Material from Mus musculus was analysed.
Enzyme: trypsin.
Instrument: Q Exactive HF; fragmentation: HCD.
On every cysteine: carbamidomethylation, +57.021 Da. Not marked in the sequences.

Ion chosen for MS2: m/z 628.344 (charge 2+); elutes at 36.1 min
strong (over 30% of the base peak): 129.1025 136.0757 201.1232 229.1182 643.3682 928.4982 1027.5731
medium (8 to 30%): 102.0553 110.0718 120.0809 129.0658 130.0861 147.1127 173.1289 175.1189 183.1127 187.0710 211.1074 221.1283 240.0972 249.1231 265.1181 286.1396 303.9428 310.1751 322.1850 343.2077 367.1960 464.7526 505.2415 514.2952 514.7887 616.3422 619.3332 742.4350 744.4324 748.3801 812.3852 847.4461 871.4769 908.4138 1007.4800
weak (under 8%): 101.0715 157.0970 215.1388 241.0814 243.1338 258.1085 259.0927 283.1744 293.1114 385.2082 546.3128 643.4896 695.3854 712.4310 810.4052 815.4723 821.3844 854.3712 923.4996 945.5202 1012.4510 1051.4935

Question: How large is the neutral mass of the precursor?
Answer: Take the m/z, subtract 1.00728, multiply what remains by 2, and you get 1254.673 Da.

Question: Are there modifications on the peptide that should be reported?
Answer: No, none to report.

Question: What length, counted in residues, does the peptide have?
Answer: Length: 11 residues.

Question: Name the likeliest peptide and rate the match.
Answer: EVVGEVPGKWR [99%]

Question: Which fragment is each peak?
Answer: 102.0553 is a1, 129.1025 is internal-VG-CO, 157.0970 is internal-VG, 175.1189 is y1, 187.0710 is internal-GE, 201.1232 is a2, 211.1074 is b2-H2O, 229.1182 is b2, 283.1744 is internal-PGK, 286.1396 is internal-VGE, 310.1751 is b3-H2O, 322.1850 is y5++, 367.1960 is b4-H2O, 385.2082 is b4, 464.7526 is y8++, 546.3128 is y4, 619.3332 is precursor-H2O++, 643.3682 is y5, 742.4350 is y6, 871.4769 is y7, 928.4982 is y8, 1027.5731 is y9

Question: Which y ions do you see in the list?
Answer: y1, y4, y5, y6, y7, y8 and y9.